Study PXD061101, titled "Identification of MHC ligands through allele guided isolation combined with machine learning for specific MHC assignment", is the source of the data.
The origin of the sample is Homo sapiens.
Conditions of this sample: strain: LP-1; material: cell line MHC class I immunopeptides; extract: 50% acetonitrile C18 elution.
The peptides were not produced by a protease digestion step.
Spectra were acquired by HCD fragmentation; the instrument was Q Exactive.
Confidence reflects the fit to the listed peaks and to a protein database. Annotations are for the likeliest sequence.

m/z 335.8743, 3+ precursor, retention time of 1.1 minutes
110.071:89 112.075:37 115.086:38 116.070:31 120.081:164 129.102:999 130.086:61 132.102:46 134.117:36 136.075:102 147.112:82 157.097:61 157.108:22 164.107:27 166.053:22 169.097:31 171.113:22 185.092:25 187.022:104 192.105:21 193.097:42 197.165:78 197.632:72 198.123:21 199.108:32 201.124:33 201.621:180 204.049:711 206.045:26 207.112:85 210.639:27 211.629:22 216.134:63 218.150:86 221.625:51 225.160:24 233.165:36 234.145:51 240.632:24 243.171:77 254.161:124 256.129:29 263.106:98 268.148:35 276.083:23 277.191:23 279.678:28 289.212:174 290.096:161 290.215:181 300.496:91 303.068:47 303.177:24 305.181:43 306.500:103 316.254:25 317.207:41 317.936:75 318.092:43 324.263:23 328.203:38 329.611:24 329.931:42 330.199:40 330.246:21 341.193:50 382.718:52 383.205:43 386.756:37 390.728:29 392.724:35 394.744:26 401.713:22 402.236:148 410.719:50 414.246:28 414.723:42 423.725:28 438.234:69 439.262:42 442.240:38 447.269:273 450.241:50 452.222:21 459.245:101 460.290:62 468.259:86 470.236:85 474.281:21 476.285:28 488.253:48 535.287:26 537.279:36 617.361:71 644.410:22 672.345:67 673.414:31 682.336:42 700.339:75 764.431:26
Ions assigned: 147.112: y1, 234.145: y2, 305.181: y3, 402.236: y4, 201.621: y4^2+, 617.361: y6, 764.431: y7, 382.718: y7^2+, 439.262: y8^2+, 476.285: b4, 129.102: y1-18, 130.086: y1-17, 216.134: y2-18, 225.160: b2-17, 330.199: precursor-17^3+, 120.081: imm F
Top candidate: KLFSKPASK [high, 90%]
Modified residues: none; Elemental formula: C47H80N12O12; Calculated mass: 1004.6019 Da; Precursor mass error: -0.8 ppm; Share of listed intensity explained: 29%; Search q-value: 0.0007; Protein match: Lysine-specific demethylase 3A (KDM3A, Q9Y4C1); Position in protein: 759-767; Organism: Homo sapiens
Probable co-eluting peptide: SPREPGYKA, charge 3, m/z 335.51; its peaks: 185.092: b2, 218.150: y2, 341.193: b3, 438.234: y4, 470.236: b4, 535.287: y5